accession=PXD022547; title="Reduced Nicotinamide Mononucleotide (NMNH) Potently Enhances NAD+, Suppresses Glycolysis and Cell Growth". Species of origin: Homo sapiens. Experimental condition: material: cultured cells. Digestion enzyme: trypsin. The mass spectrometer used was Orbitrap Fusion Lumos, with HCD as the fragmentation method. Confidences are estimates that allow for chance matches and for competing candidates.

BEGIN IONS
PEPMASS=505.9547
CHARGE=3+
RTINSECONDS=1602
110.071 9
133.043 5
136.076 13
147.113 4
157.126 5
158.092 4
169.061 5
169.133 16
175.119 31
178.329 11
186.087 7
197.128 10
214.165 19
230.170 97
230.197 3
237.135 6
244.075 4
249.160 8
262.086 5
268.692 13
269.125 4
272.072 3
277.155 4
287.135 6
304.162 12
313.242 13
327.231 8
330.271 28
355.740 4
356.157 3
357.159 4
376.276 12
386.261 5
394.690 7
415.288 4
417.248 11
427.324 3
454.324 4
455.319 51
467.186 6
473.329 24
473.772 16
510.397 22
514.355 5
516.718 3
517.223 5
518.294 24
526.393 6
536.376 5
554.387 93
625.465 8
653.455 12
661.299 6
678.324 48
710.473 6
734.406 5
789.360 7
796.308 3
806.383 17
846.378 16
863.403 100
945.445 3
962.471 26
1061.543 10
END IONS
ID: K(+229.16)PVVGQC(+57.02)TIER 99%
Formula: C62[13C]4H115N18[15N]O19S
Intensity explained: 76%
Backbone bonds with an ion: 9 of 10
Organism: Homo sapiens
Residues whose order the peaks leave open: K1-P2
Identified fragments: 175.119 (y_1), 304.162 (y_2), 417.248 (y_3), 518.294 (y_4), 678.324 (y_5), 806.383 (y_6), 863.403 (y_7), 962.471 (y_8), 1061.543 (y_9), 455.319 (b_2), 554.387 (b_3), 653.455 (b_4), 327.231 (b_4++), 710.473 (b_5), 355.740 (b_5++), 158.092 (y_1-NH3), 287.135 (y_2-NH3), 661.299 (y_5-NH3), 789.360 (y_6-NH3), 394.690 (y_6-H2O++), 846.378 (y_7-NH3), 945.445 (y_8-NH3), 536.376 (b_3-H2O), 268.692 (b_3-H2O++), 330.271 (a_1), 427.324 (a_2), 526.393 (a_3), 625.465 (a_4), 169.133 (internal PV-CO), 186.087 (internal GQ), 197.128 (internal PV), 244.075 (internal C(+57.02)T-H2O), 262.086 (internal C(+57.02)T), 133.043 (imm. C(cam)), 230.170 (intact tag)